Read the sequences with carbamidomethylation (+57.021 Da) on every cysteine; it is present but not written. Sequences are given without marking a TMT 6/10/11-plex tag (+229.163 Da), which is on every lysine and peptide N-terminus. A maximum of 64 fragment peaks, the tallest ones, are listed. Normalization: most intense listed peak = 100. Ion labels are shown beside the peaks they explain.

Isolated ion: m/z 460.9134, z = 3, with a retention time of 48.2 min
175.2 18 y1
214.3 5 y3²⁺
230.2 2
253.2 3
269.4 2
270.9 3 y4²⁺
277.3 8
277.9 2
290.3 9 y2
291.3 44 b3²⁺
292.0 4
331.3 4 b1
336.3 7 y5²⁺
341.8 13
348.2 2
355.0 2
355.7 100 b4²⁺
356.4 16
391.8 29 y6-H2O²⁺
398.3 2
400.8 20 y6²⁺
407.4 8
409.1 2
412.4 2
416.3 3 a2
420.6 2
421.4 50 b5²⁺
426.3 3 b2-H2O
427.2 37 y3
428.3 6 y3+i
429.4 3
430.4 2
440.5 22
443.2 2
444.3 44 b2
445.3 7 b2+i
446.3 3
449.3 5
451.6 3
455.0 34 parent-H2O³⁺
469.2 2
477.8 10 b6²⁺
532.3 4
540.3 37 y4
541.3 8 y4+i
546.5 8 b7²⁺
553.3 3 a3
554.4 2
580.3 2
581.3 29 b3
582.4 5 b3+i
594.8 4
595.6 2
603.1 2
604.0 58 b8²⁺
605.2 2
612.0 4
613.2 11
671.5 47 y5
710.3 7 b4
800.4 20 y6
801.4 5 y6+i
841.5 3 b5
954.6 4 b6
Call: TLHEMLHDR
ID confidence: 0.99
Modifications: only the fixed ones | Calculated monoisotopic mass: 1379.7183 Da | Cleavages seen: 8 of 8 | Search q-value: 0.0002 | Protein: DNA-directed RNA polymerases I (PAPYR_2523, A0ABQ8UQG1) | Position in protein: 15-23 | Protein's organism: Paratrimastix pyriformis | Residues the ladder does not order: none

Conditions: Sample from Paratrimastix pyriformis. Conditions of this sample: material: cells; tmt channels: differential centrifugation subcellular fractions (LOPIT). Proteolytic enzyme: trypsin. For these measurements the instrument was Orbitrap Fusion and fragmentation was done by CID. Low-resolution MS/MS; allow 0.5 m/z on fragment masses.